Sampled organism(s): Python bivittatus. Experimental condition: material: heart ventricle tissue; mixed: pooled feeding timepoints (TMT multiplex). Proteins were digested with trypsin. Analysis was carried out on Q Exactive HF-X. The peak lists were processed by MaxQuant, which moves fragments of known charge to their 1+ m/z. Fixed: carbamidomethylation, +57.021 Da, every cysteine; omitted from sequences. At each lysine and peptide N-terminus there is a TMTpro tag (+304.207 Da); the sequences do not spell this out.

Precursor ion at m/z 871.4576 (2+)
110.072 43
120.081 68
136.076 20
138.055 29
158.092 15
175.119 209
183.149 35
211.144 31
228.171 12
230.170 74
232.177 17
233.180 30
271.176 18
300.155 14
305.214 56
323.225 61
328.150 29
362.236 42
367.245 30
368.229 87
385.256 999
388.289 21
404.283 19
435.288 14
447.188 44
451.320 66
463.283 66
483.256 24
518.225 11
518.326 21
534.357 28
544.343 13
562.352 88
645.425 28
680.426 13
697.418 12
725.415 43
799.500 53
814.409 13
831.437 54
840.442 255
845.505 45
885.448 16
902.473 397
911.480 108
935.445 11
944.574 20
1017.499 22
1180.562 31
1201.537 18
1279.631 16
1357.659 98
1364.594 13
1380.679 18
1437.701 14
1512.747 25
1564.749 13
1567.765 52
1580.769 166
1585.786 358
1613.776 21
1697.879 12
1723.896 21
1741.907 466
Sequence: GTVYDAPSFDPLR
Match probability: 0.99
PTMs: only the fixed ones; Calculated monoisotopic mass: 1740.9007 Da; Error: -0.1 ppm; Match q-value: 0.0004; Protein: Annexin (ANXA11, A0A9F5MTK6); Species: Python bivittatus; Precursor neutral mass: 1740.901 Da; Order taken from the database: P7-D10, P11-L12
Ions assigned: immonium F 120.081, immonium Y 136.076, y1-NH3+ 158.092, y1+ 175.119, int PL-CO 183.149, int PL 211.144, y2-NH3+ 271.176, cleaved tag 305.214, b1+ 362.236, y3-H2O+ 367.245, y3-NH3+ 368.229, y3+ 385.256, a2+ 435.288, int YDAP 447.188, b2+ 463.283, y4-NH3+ 483.256, a3+ 534.357, b3-H2O+ 544.343, b3+ 562.352, a4+ 697.418, b4+ 725.415, y7-NH3+ 814.409, y7+ 831.437, b5+ 840.442, y8-NH3+ 885.448, y8+ 902.473, b6+ 911.480, y9+ 1017.499, y10+ 1180.562, y11+ 1279.631, b10+ 1357.659, y12+ 1380.679, precursor+ 1741.907